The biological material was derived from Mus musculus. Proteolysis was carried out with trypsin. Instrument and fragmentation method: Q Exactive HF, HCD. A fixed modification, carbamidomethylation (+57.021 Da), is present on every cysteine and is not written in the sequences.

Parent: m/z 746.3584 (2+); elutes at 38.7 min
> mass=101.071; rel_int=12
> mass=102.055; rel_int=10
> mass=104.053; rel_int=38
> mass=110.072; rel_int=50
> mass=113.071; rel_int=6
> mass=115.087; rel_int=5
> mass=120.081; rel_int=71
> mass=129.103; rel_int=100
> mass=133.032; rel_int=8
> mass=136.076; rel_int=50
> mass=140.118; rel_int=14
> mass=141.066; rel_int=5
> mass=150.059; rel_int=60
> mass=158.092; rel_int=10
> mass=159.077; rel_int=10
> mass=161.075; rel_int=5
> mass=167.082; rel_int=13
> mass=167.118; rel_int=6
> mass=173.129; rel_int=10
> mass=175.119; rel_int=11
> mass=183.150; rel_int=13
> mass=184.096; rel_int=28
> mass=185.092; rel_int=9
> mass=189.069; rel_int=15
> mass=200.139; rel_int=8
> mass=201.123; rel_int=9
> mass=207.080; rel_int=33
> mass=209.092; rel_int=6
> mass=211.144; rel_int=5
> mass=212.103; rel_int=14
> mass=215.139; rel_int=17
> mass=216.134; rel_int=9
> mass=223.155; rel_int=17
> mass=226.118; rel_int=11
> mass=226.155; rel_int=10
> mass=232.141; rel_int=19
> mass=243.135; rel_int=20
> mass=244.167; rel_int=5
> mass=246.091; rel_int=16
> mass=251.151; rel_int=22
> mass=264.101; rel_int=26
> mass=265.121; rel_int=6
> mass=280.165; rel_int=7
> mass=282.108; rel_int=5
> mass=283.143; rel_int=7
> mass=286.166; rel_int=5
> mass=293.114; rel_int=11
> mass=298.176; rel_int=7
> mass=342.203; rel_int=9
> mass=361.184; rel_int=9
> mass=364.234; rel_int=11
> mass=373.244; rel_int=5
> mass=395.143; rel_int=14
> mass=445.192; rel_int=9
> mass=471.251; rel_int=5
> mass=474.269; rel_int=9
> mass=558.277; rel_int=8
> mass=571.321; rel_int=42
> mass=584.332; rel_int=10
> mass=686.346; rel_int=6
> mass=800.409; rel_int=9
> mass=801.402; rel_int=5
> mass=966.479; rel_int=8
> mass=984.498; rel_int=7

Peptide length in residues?
13 residues in total.

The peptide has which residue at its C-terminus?
M (methionine).

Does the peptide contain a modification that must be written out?
Yes, it is modified: succinylation on K4.

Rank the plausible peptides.
LEIK[Succinyl]TDPSIMGGM 90%

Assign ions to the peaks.
102.055: immonium E
104.053: immonium M
150.059: y1
189.069: y2-H2O
207.080: y2
215.139: a2
243.135: b2
246.091: y3-H2O
264.101: y3
280.165: int PSI-H2O
298.176: int PSI
395.143: y4
445.192: int K[Succinyl]TD
558.277: int IK[Succinyl]TD
584.332: b4
800.409: b6
966.479: b8-H2O
984.498: b8

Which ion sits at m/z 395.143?
At m/z 395.143 the ion is y4, which denotes the last 4 residues (MGGM), charge 1+.

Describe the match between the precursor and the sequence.
The deviation from the calculated m/z of 746.3571 is +1.7 ppm.

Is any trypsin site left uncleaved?
Missed sites: 0.

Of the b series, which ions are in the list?
b2, b4, b6 and b8.